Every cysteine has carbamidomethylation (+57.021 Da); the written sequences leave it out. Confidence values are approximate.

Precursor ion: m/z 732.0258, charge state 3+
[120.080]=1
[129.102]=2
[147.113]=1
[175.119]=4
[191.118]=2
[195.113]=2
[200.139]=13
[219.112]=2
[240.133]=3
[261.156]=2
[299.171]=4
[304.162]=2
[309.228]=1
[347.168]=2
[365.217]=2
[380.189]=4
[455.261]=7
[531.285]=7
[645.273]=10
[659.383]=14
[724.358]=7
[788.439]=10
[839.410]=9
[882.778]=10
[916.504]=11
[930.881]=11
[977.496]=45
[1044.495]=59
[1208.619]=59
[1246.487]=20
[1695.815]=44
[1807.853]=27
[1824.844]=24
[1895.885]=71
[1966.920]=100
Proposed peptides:
- NLAAETEQEYEKEKLNER | very strong
Mods: none
Molecular formula: C92H148N26O36
Explained intensity: 69%
Bonds covered: 11 of 17
Residues the ladder does not order: N1-L2, T6-E9, Y10-E11, L15-N16
Annotation: 175.119 = y1 +R; 304.162 = y2 +E; 531.285 = y4 +LN; 659.383 = y5 +K; 788.439 = y6 +E; 916.504 = y7 +K; 1208.619 = y9 +YE; 1695.815 = y13; 1824.844 = y14 +E; 1895.885 = y15 +A; 1966.920 = y16 +A; 299.171 = b3 +NLA; 724.358 = y11-H2O++; 839.410 = y13-H2O++; 1807.853 = y14-NH3; 200.139 = a2

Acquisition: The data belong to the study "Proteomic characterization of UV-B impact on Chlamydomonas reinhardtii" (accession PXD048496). Organism(s): Chlamydomonas reinhardtii. Sample details: material: cells, membrane-enriched pellet; treatment: control (UV-B blocked); time: 16 h; medium: High Salt Medium. Peptides were generated by digestion with trypsin. Analysis was carried out on Q Exactive HF.